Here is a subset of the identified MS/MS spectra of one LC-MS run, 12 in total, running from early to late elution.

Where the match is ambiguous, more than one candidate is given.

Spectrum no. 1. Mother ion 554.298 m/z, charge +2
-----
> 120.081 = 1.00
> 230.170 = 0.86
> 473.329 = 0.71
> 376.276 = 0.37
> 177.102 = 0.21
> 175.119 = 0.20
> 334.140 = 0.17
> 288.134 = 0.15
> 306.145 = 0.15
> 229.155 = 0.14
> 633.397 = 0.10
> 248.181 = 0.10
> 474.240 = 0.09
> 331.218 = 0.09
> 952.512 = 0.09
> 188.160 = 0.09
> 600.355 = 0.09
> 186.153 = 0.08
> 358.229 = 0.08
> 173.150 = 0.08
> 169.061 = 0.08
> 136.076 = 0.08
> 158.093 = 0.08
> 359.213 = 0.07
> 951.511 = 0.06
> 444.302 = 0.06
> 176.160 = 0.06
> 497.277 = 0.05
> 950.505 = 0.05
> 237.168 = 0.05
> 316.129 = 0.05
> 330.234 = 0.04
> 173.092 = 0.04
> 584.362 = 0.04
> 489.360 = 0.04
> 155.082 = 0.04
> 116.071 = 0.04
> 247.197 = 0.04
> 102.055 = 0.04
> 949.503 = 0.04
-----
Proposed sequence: [Acetyl]-SGFATEPK[TMT6plex]
Certainty: 0.90
Assigned peaks: Imm-F (120.081), cleaved tag (230.170), y2 (473.329), y1 (376.276), b3 (334.140), a3 (306.145), b2-H2O (169.061), b3-H2O (316.129), internal AT (173.092), y3-H2O (584.362), internal AT-H2O (155.082), a1 (102.055)

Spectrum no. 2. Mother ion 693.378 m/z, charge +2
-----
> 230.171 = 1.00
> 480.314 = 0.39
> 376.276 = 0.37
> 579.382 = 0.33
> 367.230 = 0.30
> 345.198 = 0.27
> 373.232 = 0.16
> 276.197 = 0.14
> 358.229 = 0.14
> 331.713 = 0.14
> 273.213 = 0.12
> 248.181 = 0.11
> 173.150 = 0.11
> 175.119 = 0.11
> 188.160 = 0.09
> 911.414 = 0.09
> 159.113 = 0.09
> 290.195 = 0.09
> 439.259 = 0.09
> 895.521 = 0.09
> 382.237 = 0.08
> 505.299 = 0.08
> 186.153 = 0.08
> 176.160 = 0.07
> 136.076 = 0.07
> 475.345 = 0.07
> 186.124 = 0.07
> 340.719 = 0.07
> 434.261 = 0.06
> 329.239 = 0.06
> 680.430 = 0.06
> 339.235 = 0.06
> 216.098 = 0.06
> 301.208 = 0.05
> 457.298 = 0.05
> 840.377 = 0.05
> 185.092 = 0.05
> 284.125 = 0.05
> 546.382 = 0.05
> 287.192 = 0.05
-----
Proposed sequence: [TMT6plex]-DTSC[Carbamidomethyl]FAVK[TMT6plex]
Certainty: 0.98
Assigned peaks: cleaved tag (230.171), y1 (376.276), b1 (345.198), b6 (911.414), y2 (475.345), b5 (840.377), y3 (546.382)

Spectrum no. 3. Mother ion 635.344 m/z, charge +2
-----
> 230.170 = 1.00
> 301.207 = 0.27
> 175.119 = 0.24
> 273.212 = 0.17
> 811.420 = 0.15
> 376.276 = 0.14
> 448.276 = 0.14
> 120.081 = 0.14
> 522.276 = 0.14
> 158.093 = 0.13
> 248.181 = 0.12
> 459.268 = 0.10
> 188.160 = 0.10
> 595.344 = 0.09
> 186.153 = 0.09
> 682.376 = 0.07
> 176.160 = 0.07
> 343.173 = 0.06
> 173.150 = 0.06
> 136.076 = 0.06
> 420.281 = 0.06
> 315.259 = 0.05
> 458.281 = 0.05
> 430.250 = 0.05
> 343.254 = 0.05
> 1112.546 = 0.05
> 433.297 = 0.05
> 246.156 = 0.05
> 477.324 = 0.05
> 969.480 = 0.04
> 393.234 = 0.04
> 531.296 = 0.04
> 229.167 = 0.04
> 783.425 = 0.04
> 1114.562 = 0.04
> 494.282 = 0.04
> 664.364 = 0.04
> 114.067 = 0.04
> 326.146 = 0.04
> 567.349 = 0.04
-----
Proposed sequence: [TMT6plex]-AFFSEVNAR
Certainty: 0.99
Assigned peaks: cleaved tag (230.170), b1 (301.207), y1 (175.119), a1 (273.212), b5 (811.420), b2 (448.276), Imm-F (120.081), y1-NH3 (158.093), y4 (459.268), b3 (595.344), b4 (682.376), y3-NH3 (343.173), a2 (420.281), y2 (246.156), y8 (969.480), a5 (783.425), b4-H2O (664.364), a3 (567.349)

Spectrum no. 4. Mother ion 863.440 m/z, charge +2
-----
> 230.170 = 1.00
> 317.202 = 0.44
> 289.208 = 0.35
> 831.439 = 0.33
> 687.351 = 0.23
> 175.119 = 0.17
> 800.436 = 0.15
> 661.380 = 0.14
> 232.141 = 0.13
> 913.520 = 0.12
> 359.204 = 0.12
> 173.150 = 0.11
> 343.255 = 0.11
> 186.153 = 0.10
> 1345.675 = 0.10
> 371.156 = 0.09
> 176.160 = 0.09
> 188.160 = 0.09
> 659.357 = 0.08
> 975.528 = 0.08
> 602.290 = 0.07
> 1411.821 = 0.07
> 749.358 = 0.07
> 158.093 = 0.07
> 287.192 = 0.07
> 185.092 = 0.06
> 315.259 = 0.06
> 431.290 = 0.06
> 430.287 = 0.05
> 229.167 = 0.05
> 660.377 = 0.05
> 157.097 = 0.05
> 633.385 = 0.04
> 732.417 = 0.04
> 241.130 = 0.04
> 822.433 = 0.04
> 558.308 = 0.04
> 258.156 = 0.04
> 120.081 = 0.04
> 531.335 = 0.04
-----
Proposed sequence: [TMT6plex]-SPSGEIIFGGETM[Oxidation]R
Certainty: 0.90
Assigned peaks: cleaved tag (230.170), b1 (317.202), a1 (289.208), precursor-CH4SO++ (831.439), b5 (687.351), y1 (175.119), b6 (800.436), b7 (913.520), y3-CH4SO (359.204), y13-CH4SO (1345.675), internal PSGE (371.156), a5 (659.357), y9-CH4SO (975.528), y6-CH4SO (602.290), y7-CH4SO (749.358), y1-NH3 (158.093), b4 (558.308), y2-CH4SO (258.156), Imm-F (120.081)

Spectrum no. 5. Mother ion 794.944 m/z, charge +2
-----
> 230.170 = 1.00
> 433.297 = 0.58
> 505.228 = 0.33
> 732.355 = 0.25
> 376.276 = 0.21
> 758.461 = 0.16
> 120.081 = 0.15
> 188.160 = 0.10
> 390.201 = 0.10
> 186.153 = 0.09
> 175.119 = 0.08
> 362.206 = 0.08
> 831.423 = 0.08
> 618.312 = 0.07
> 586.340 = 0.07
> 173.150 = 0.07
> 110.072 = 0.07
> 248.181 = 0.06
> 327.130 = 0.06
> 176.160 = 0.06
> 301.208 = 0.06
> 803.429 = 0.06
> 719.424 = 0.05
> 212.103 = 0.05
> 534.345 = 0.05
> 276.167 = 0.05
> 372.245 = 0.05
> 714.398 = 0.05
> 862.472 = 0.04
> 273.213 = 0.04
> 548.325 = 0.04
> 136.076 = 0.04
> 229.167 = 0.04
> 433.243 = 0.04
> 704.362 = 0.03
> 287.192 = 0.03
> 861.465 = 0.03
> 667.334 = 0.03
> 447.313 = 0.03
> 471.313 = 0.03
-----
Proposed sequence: [TMT6plex]-C[Carbamidomethyl]DLNVPLDGK[TMT6plex]
Certainty: 0.99
Assigned peaks: cleaved tag (230.170), y2 (433.297), b2 (505.228), b4 (732.355), y1 (376.276), y5 (758.461), b1 (390.201), a1 (362.206), b5 (831.423), b3 (618.312), a5 (803.429), y3 (548.325), a4 (704.362)

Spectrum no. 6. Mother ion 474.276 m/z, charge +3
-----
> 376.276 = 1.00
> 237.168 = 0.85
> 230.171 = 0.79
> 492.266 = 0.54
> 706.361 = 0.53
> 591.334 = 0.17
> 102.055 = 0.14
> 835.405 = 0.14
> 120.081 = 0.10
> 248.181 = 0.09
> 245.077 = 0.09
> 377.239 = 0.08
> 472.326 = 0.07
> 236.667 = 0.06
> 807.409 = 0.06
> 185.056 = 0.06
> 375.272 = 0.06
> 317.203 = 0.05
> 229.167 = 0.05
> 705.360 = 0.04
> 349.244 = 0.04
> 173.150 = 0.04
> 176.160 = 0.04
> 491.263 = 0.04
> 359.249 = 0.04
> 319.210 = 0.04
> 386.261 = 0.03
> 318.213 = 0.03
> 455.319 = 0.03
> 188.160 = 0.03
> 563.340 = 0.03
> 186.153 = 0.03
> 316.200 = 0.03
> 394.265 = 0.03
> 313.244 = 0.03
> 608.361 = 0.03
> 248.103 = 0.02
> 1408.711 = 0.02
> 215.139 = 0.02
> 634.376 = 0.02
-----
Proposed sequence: [TMT6plex]-FDVDELPK[TMT6plex]
Certainty: 0.99
Assigned peaks: y1 (376.276), y2++ (237.168), cleaved tag (230.171), b2 (492.266), b4 (706.361), b3 (591.334), Imm-E (102.055), b5 (835.405), Imm-F (120.081), internal DE (245.077), b1 (377.239), a5 (807.409), a1 (349.244), y1-NH3 (359.249), y2-H2O (455.319), a3 (563.340)

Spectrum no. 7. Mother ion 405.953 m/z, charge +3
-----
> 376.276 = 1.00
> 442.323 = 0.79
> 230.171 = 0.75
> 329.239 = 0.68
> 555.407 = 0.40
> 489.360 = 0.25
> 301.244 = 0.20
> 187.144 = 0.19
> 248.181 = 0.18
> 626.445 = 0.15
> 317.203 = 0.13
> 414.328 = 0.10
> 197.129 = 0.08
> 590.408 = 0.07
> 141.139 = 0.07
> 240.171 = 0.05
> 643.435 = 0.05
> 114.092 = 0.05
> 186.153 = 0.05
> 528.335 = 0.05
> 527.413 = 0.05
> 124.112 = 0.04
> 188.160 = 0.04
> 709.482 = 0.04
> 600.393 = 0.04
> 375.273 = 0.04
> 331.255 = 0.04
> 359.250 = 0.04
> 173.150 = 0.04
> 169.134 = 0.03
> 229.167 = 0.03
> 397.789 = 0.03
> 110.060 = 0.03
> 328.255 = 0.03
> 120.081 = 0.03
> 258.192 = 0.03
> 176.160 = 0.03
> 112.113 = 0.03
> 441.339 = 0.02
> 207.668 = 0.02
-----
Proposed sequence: [TMT6plex]-VILATLK[TMT6plex]
Certainty: 0.99
Assigned peaks: y1 (376.276), b2 (442.323), cleaved tag (230.171), b1 (329.239), b3 (555.407), y2 (489.360), a1 (301.244), b4 (626.445), a2 (414.328), y3 (590.408), y4-H2O (643.435), a3 (527.413), b5-H2O (709.482), y1-NH3 (359.250)

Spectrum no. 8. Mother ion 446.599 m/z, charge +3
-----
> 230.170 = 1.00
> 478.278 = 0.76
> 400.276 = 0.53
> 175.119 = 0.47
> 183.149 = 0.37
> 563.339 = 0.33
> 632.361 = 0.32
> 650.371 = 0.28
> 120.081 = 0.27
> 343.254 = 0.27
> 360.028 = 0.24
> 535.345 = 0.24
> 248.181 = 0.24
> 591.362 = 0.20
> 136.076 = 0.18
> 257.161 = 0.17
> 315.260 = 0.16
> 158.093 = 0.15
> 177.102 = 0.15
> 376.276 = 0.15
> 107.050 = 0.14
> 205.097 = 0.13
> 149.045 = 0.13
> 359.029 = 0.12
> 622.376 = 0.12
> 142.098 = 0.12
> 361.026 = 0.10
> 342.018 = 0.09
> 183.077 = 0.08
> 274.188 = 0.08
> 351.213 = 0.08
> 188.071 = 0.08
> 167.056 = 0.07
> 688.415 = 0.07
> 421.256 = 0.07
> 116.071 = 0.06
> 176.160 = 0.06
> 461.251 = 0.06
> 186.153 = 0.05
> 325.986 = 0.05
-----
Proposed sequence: [TMT6plex]-LGYSPIGFVR
Certainty: 0.99
Assigned peaks: cleaved tag (230.170), y4 (478.278), b2 (400.276), y1 (175.119), b3 (563.339), b4-H2O (632.361), b4 (650.371), Imm-F (120.081), b1 (343.254), a3 (535.345), y5 (591.362), Imm-Y (136.076), y2-NH3 (257.161), a1 (315.260), y1-NH3 (158.093), internal GF-CO (177.102), internal GF (205.097), a4 (622.376), y2 (274.188), y6 (688.415), y3 (421.256), y4-NH3 (461.251)

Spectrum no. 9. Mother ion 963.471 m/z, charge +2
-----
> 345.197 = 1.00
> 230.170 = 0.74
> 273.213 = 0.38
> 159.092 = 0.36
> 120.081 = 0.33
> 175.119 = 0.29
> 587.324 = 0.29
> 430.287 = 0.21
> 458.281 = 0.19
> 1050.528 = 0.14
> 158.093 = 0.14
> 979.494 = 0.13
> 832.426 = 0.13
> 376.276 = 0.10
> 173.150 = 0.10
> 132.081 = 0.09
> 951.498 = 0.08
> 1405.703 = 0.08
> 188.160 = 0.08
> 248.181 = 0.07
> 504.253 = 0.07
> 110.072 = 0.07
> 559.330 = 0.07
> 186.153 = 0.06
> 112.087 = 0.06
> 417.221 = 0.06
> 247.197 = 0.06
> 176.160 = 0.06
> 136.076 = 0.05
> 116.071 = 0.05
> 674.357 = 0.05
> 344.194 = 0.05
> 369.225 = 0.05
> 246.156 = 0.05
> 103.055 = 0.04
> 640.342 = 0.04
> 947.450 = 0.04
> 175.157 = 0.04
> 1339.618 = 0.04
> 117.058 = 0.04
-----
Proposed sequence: [TMT6plex]-DIESTGFAWWSGNAR
Certainty: 0.99
Assigned peaks: b1 (345.197), cleaved tag (230.170), Imm-W (159.092), Imm-F (120.081), y1 (175.119), b3 (587.324), a2 (430.287), b2 (458.281), b8 (1050.528), y1-NH3 (158.093), b7 (979.494), b6 (832.426), a7 (951.498), y5 (504.253), a3 (559.330), Imm-R-NH3 (112.087), y4 (417.221), b4 (674.357), y2 (246.156), y8 (947.450), y12 (1339.618)

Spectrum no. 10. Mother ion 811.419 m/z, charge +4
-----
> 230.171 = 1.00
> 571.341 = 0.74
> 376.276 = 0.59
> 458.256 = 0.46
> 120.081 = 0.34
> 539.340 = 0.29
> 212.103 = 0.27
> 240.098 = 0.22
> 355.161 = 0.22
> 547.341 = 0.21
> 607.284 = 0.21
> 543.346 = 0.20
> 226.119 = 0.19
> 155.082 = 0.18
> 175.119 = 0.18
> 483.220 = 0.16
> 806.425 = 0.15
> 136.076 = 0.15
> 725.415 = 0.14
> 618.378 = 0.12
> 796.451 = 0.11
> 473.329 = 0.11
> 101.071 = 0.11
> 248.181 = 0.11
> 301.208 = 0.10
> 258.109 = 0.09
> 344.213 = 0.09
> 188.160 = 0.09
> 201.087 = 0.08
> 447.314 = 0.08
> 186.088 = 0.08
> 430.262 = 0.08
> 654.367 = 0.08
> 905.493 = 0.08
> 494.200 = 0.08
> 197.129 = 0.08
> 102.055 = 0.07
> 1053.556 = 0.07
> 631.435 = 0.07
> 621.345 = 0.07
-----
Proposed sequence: [TMT6plex]-NNLPGAEQLFGQQFNQLM[Oxidation]NAQDYK[TMT6plex]
Certainty: 0.90
Assigned peaks: cleaved tag (230.171), b3 (571.341), y1 (376.276), b2 (458.256), Imm-F (120.081), y2 (539.340), internal EQ-H2O (240.098), internal PGAE (355.161), a3 (543.346), internal PGA (226.119), internal PG (155.082), internal PGAEQ (483.220), Imm-Y (136.076), b5 (725.415), b6 (796.451), Imm-Q (101.071), internal EQ (258.109), b1 (344.213), internal AE (201.087), internal GQ (186.088), a2 (430.262), y3 (654.367), Imm-E (102.055), b8 (1053.556)

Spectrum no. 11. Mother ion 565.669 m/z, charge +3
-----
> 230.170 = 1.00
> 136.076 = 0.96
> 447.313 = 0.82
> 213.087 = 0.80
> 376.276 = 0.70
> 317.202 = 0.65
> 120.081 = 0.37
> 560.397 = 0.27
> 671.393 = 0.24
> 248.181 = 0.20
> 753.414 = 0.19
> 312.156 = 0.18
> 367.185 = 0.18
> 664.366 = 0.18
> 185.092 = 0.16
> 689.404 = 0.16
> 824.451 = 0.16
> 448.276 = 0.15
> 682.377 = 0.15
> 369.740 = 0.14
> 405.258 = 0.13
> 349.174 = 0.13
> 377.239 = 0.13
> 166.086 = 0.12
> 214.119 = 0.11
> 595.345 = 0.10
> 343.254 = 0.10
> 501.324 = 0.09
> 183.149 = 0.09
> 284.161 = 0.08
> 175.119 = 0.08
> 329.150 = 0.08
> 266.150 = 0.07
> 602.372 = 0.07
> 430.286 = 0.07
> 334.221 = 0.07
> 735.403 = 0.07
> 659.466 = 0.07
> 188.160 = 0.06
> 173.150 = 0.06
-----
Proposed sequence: [TMT6plex]-FAFSAAPDVLAK[TMT6plex]
Certainty: 0.99
Assigned peaks: cleaved tag (230.170), y2 (447.313), y1 (376.276), Imm-F (120.081), y3 (560.397), b5 (753.414), internal PDV (312.156), b4-H2O (664.366), b6 (824.451), b2 (448.276), b4 (682.377), b1 (377.239), b3 (595.345), y2-NH3 (430.286), b5-H2O (735.403), y4 (659.466)

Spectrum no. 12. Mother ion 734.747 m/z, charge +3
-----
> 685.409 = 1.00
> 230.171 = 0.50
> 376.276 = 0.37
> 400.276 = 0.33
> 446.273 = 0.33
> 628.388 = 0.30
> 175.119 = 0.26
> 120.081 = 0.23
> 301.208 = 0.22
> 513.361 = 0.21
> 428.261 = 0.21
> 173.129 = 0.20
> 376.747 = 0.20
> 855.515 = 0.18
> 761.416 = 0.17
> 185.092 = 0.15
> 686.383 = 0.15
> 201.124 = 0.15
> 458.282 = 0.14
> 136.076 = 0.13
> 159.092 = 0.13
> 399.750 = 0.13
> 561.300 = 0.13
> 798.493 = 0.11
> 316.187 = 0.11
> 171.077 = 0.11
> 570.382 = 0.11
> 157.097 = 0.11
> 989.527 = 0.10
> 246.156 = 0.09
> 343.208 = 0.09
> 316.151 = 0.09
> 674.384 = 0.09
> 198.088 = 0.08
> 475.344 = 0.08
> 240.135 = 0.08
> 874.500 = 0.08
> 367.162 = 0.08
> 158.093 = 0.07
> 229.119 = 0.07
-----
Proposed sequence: [TMT6plex]-AVIDGIGASTVDISLDSLAR
Certainty: 0.99
Assigned peaks: b5 (685.409), cleaved tag (230.171), b2 (400.276), y4 (446.273), b4 (628.388), y1 (175.119), b1 (301.208), b3 (513.361), y4-H2O (428.261), internal TV-CO (173.129), b7 (855.515), y7 (761.416), internal TV (201.124), y5 (561.300), b6 (798.493), y9 (989.527), y2 (246.156), internal TVD (316.151), y6 (674.384), y8 (874.500), y1-NH3 (158.093), internal ID (229.119)

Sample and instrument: Sample organism: Emiliania huxleyi. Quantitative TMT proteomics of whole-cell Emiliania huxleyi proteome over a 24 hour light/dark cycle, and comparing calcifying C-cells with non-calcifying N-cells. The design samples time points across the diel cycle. The proteins underwent trypsin digestion. The fragmentation method was HCD, and the measurements were made on Q Exactive HF.